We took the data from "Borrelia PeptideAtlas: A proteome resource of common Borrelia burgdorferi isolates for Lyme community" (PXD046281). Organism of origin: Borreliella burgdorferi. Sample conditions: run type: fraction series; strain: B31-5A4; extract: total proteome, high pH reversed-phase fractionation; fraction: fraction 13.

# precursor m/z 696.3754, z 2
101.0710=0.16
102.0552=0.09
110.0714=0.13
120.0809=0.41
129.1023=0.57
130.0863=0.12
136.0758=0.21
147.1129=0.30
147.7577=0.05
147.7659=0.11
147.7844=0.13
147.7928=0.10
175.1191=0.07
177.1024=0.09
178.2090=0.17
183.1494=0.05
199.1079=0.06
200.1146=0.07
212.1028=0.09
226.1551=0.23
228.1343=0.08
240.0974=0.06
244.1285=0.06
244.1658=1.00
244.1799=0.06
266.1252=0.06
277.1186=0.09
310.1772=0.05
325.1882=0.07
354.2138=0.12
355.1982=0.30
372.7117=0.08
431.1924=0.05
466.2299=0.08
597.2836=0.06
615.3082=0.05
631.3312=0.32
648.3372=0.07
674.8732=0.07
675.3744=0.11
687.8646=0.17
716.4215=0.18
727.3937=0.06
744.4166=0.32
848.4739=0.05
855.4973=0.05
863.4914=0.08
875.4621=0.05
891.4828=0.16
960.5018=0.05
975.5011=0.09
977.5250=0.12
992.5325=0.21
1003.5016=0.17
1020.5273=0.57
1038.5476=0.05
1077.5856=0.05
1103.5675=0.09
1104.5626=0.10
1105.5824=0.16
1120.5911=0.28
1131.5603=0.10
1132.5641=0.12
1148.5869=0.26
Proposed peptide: [Acetyl]-RFGIN[Deamidated]IFEQPK
Confidence in the match: 0.90
Other possibilities: none found
Molecular formula: C65H98N16O18
Matched intensity: 68%
Backbone bonds with an ion: 6 of 10
Observed mass: 1390.736 Da
Peak labels:
  101.0710 imm. Q
  102.0552 imm. E
  120.0809 imm. F
  129.1023 y1-H2O
  130.0863 y1-NH3
  147.1129 y1
  226.1551 y2-H2O
  244.1658 y2
  277.1186 int FE
  354.2138 y3-H2O
  355.1982 y3-NH3
  372.7117 b6 2+
  631.3312 b5
  648.3372 y5
  687.8646 prec-NH3 2+
  716.4215 a6
  727.3937 b6-NH3
  744.4166 b6
  863.4914 a7
  891.4828 b7
  992.5325 a8
  1003.5016 b8-NH3
  1020.5273 b8
  1120.5911 a9
  1131.5603 b9-NH3
  1132.5641 b9-NH3 isotope
  1148.5869 b9